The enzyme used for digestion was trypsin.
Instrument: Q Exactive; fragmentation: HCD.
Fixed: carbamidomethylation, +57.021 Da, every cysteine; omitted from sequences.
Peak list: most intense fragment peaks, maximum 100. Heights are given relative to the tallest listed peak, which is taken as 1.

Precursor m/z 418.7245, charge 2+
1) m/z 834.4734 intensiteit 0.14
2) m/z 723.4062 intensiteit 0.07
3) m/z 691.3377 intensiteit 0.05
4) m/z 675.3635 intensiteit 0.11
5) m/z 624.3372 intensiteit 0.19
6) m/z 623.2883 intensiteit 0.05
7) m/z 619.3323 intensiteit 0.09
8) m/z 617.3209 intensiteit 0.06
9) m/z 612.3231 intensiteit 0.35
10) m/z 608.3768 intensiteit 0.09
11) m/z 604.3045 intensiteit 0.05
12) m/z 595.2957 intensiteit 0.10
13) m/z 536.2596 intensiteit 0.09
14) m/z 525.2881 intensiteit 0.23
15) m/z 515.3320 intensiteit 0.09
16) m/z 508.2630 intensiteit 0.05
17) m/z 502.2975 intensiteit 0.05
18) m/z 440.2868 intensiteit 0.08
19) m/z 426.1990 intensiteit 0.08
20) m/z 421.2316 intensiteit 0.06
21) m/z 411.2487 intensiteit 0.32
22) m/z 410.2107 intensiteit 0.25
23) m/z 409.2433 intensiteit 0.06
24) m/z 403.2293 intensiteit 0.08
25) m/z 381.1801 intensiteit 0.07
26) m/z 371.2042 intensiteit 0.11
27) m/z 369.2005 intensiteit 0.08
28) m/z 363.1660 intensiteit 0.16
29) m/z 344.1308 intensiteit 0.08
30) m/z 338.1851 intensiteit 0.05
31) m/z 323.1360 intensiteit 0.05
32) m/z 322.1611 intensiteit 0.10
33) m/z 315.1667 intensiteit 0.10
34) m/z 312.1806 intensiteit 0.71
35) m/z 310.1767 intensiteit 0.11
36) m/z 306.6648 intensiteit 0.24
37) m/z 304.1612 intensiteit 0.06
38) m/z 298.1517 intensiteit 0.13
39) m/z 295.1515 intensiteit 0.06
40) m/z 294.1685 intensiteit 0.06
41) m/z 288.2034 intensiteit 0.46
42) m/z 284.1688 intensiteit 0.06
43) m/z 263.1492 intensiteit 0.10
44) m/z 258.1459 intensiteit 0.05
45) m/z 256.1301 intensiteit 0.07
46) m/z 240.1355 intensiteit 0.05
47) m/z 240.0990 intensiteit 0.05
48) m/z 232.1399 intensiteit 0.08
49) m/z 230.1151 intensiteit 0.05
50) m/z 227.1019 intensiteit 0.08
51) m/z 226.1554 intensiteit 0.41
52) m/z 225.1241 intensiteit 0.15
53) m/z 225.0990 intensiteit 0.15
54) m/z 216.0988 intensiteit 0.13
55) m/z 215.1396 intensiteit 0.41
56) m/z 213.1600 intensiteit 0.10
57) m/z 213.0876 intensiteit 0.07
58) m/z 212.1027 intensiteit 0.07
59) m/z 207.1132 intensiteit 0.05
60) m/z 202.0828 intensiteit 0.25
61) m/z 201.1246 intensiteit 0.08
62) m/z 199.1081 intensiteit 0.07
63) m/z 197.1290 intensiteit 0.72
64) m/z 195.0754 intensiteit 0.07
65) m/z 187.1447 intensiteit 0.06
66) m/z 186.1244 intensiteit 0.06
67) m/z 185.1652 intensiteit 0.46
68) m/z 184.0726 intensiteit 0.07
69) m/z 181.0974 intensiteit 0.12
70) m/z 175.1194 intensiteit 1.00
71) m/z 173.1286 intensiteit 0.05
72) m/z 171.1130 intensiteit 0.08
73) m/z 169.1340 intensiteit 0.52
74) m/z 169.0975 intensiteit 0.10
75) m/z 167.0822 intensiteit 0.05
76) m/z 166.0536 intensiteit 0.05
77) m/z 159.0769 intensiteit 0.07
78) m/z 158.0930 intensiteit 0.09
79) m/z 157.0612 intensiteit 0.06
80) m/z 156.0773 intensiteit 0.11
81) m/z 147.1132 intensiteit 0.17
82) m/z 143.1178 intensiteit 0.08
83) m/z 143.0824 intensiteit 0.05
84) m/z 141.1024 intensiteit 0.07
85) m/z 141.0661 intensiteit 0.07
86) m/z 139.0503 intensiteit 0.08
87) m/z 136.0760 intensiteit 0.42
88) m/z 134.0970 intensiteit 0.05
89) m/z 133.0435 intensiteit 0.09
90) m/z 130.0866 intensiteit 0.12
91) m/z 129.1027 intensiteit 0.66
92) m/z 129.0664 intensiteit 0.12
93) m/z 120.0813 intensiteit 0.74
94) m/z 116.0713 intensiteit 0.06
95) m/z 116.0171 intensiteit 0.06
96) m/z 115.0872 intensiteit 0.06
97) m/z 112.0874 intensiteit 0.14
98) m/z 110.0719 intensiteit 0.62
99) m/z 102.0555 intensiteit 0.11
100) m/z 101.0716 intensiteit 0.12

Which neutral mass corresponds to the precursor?
The m/z less the proton mass (1.00728), all multiplied by 2, is 835.434 Da.

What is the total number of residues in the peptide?
The peptide is 7 residues long.

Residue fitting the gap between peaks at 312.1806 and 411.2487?
gap=99.0681; residue=valine (V); residue mass=99.0684

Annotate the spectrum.
y1 175.1194, a2 197.1290, y2 312.1806, immonium H 110.0719, y5 612.3231, y3 411.2487, parent-NH3(2+) 410.2107, y5(2+) 306.6648, y4 525.2881, b2 225.1241, immonium R-NH3 112.0874, y5-NH3(2+) 298.1517, immonium Q 101.0716, internal-LSN 315.1667, y4(2+) 263.1492, y5-NH3 595.2957, y1-NH3 158.0930, b4 426.1990, y2-NH3 295.1515, y2-H2O 294.1685, y4-NH3 508.2630, b2-H2O 207.1132

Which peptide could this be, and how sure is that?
{"[Gln->pyro-Glu]-QLSNVHR": "highly likely"}